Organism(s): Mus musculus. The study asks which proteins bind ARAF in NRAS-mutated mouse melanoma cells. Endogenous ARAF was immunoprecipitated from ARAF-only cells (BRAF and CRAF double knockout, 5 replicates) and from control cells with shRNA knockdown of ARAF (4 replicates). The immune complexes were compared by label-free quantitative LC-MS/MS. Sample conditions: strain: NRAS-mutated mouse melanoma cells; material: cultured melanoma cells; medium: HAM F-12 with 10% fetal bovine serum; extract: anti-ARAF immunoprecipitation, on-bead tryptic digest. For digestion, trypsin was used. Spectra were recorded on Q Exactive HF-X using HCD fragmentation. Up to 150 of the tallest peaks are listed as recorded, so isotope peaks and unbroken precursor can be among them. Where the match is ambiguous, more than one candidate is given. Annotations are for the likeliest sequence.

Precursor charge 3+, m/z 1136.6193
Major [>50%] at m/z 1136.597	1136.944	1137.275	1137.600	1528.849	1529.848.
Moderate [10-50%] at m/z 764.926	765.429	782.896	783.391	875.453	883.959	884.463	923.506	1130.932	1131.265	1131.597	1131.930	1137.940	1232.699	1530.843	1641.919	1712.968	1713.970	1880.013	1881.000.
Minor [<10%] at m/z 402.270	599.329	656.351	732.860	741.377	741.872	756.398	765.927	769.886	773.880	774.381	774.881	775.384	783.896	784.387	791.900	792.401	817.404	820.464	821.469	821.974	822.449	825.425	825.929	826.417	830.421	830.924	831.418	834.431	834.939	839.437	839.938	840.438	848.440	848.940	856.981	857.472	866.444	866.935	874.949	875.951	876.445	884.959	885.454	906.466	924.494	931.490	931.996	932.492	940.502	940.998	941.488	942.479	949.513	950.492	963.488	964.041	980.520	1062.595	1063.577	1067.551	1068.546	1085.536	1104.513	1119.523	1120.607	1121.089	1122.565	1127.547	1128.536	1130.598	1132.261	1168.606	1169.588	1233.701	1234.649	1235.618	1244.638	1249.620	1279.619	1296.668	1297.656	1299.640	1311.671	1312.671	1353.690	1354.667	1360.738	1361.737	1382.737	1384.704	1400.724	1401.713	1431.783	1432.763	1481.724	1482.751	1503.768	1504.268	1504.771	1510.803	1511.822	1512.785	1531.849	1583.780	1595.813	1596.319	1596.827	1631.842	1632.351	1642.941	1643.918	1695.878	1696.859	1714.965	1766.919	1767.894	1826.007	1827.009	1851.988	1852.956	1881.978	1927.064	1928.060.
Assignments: 402.270 is y4 | 599.329 is b5 | 656.351 is b6 | 732.860 is b15-NH3(2+) | 741.377 is b15(2+) | 741.872 is b15(2+) 13C | 764.926 is y14(2+) | 765.429 is y14(2+) 13C | 765.927 is y14(2+) 13C2 | 782.896 is b16-H2O(2+) | 783.391 is b16-NH3(2+) | 783.896 is b16-NH3(2+) 13C | 791.900 is b16(2+) | 792.401 is b16(2+) 13C | 820.464 is y7 | 821.469 is y15(2+) | 821.974 is y15(2+) 13C | 839.437 is b17-H2O(2+) | 839.938 is b17-H2O(2+) 13C | 840.438 is b17-H2O(2+) 13C2 | 848.440 is b17(2+) | 848.940 is b17(2+) 13C | 856.981 is y16(2+) | 874.949 is b18-H2O(2+) | 875.453 is b18-NH3(2+) | 875.951 is b18-NH3(2+) 13C | 883.959 is b18(2+) | 884.463 is b18(2+) 13C | 884.959 is b18(2+) 13C2 | 885.454 is b18(2+) 13C3 | 906.466 is b9-NH3 | 923.506 is b9 | 931.490 is y8-H2O | 932.492 is y8-H2O 13C | 940.502 is b19(2+) | 940.998 is b19(2+) 13C | 949.513 is y8 | 963.488 is b10-NH3 | 964.041 is y18(2+) | 980.520 is b10 | 1062.595 is y9 | 1067.551 is b11 | 1068.546 is b11 13C | 1120.607 is y21(2+) | 1130.598 is prec-H2O(3+) | 1130.932 is prec-NH3(3+) | 1131.265 is prec-NH3(3+) 13C | 1131.597 is prec-NH3(3+) 13C2 | 1131.930 is prec-NH3(3+) 13C3 | 1168.606 is b12 | 1232.699 is y11 | 1233.701 is y11 13C | 1234.649 is y24-NH3(2+) | 1279.619 is b13-NH3 | 1296.668 is b13 | 1353.690 is b14 | 1360.738 is y12 | 1361.737 is y12 13C | 1431.783 is y13 | 1481.724 is b15 | 1503.768 is b29(2+) | 1504.268 is b29(2+) 13C | 1504.771 is b29(2+) 13C2 | 1511.822 is y14-NH3 | 1528.849 is y14 | 1529.848 is y14 13C | 1530.843 is y14 13C2 | 1531.849 is y14 13C3 | 1641.919 is y15 | 1695.878 is b17 | 1712.968 is y16 | 1713.970 is y16 13C | 1714.965 is y16 13C2 | 1766.919 is b18 | 1880.013 is b19 | 1881.000 is b19 13C | 1927.064 is y18 | 1928.060 is y18 13C
Possible sequences:
1. QTVNRGPGLGSTQGQTIALPAQGLIEFRDALAK (prob. 0.98)
Calculated mass: 3406.8321 Da
Matched intensity: 56%
Bonds covered: 20 of 32
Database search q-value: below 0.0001
Protein match: Transcriptional activator protein Pur-alpha (Pura, P42669)
Species: Mus musculus